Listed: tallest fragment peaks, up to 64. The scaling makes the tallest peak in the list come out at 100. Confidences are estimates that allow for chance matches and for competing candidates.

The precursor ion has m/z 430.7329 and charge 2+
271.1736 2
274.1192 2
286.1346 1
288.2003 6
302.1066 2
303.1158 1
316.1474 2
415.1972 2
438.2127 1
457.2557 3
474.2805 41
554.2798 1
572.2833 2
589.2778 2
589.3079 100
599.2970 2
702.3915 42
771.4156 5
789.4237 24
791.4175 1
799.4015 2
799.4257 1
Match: ASIDWLR
Match confidence: 99%
Formula: C39H61N11O11
Monoisotopic mass: 859.4552 Da
Bonds covered: 5 of 6
Protein: Elongation factor Ts (tsf, B8GWS2)
Residues: 36-42
Cleavage: one end was not made by the enzyme
Order taken from the database: L6-R7
Assignments:
271.1736 2 y2-NH3
274.1192 2 none
286.1346 1 none
288.2003 6 y2
302.1066 2 none
303.1158 1 none
316.1474 2 internal-SID
415.1972 2 internal-IDW
438.2127 1 none
457.2557 3 y3-NH3
474.2805 41 y3
554.2798 1 none
572.2833 2 y4-NH3
589.2778 2 none
589.3079 100 y4
599.2970 2 none
702.3915 42 y5
771.4156 5 y6-H2O
789.4237 24 y6
791.4175 1 none
799.4015 2 none
799.4257 1 none

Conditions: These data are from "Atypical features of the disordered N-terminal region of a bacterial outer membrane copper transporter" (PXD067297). Taxon: Caulobacter vibrioides NA1000. Conditions of this sample: strain: NA1000; medium: PYE. Peptides were produced with trypsin as the protease. Acquired on timsTOF Pro.